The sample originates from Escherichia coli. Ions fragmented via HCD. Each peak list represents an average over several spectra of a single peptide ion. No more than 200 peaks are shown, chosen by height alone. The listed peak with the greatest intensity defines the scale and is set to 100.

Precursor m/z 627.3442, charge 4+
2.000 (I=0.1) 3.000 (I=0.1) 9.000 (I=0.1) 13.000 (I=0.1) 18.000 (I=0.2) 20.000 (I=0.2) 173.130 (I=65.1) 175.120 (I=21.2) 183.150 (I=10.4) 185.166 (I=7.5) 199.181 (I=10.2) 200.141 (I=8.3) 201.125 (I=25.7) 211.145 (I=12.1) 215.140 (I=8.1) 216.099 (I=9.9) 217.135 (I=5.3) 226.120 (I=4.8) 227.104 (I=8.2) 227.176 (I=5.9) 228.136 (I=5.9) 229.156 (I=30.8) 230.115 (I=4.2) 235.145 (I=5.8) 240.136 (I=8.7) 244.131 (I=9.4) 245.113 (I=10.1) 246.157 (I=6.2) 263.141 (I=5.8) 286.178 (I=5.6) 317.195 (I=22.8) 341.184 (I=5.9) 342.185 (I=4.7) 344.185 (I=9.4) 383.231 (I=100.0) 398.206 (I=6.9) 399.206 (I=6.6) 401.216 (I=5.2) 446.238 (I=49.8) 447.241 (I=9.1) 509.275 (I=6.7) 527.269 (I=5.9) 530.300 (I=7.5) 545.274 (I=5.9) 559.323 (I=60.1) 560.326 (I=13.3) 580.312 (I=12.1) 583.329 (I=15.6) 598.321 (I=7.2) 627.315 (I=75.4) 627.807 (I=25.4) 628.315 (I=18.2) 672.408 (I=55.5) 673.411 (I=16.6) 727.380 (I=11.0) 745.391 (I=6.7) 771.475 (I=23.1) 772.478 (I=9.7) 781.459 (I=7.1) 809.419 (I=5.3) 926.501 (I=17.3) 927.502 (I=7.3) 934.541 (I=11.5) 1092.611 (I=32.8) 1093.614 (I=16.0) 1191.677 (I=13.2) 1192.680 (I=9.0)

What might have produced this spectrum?
#1 SITGPAAFIETNIVGTYVLLEAAR [confident, 99%]

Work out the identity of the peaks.
| m/z | ion |
|---|---|
| 173.13 | a2 |
| 559.32 | y5 |
| 672.41 | y6 |
| 446.24 | y4 |
| 1092.61 | y10 |
| 201.13 | b2 |
| 771.48 | y7 |
| 317.20 | y3 |
| 175.12 | y1 |
| 673.41 | y6 13C |
| 1093.61 | y10 13C |
| 560.33 | y5 13C |
| 1191.68 | y11 |
| 580.31 | b7-H2O |
| 934.54 | y8 |
| 727.38 | b8-H2O |
| 199.18 | internal LL-CO |
| 216.10 | internal TN |
| 772.48 | y7 13C |
| 344.19 | internal IET |
| 447.24 | y4 13C |
| 1192.68 | y11 13C |
| 240.14 | internal PAA |
| 200.14 | internal NI-CO |
| 215.14 | internal IT |
| 598.32 | b7 |
| 509.28 | b6-H2O |
| 745.39 | b8 |
| 246.16 | y2 |
| 227.18 | internal LL |
| 228.14 | internal NI |
| 341.18 | b4-H2O |
| 263.14 | internal YV |
| 235.15 | internal YV-CO |
| 226.12 | internal GPA |

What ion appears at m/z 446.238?
For m/z 446.238, the assignment is y4: the last 4 residues (EAAR), charge 1+.

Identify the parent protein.
dTDP-glucose 4,6-dehydratase 1 (rfbB, P37759), residues 89 to 112.

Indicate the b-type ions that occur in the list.
b2, b7 and b8.

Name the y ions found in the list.
y1, y2, y3, y4, y5, y6, y7, y8, y10 and y11.